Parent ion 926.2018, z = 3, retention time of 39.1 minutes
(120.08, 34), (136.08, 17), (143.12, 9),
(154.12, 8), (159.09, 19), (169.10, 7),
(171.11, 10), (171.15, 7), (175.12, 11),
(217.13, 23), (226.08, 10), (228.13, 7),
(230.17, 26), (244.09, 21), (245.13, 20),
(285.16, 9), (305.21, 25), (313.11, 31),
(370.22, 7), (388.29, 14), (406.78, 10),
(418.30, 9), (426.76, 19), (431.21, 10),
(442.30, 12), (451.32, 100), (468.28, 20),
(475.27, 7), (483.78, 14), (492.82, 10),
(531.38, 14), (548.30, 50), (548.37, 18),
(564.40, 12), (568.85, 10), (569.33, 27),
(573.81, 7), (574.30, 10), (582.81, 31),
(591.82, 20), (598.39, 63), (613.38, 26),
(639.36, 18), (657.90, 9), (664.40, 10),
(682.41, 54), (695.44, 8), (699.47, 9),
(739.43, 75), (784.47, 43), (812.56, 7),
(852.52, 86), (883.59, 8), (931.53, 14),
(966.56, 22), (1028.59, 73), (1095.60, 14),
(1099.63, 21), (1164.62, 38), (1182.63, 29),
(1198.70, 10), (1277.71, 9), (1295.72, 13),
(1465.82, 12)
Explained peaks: imm F 120.08, imm Y 136.08, IG-CO internal 143.12, imm W 159.09, AP internal 169.10, IG internal 171.11, PF-CO internal 217.13, NE-H2O internal 226.08, LN internal 228.13, NE internal 244.09, PF internal 245.13, GLN internal 285.16, whole tag 305.21, PFW internal 431.21, y1 451.32, b1 468.28, b2 569.33, y2 598.39, b3-H2O 664.40, b3 682.41, b4 739.43, y3 784.47, b5 852.52, y4 931.53, b6 966.56, y5 1028.59, b7 1095.60, y6 1099.63, b8-H2O 1164.62, b8 1182.63, y7 1198.70, b9-H2O 1277.71, b9 1295.72, b11 1465.82
Proposed sequence: (+304.21)-YTIGLNESLLGIVAPFWFK(+304.21) - 99%
Mods: a TMTpro tag on the N-terminus and a TMTpro tag on K19
Molecular formula: C123[13C]14H208N24[15N]4O32
Calculated monoisotopic mass: 2775.5861 Da
Share of listed intensity explained: 68%
Bond coverage: 17 of 18
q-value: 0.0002
Species: Mus musculus
Precursor neutral mass: 2775.584 Da
Residues the ladder does not order: L10-G11

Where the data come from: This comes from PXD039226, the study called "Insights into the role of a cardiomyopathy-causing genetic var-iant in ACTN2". This sample is of Mus musculus origin. Sample details: strain: C57BL/6J; material: embryonic heart ventricle; time: embryonic day 15.5; multiplexed genotypes: wild type and homozygous Actn2 p.Met228Thr (6 each). enzyme=trypsin. Instrument | Q Exactive HF.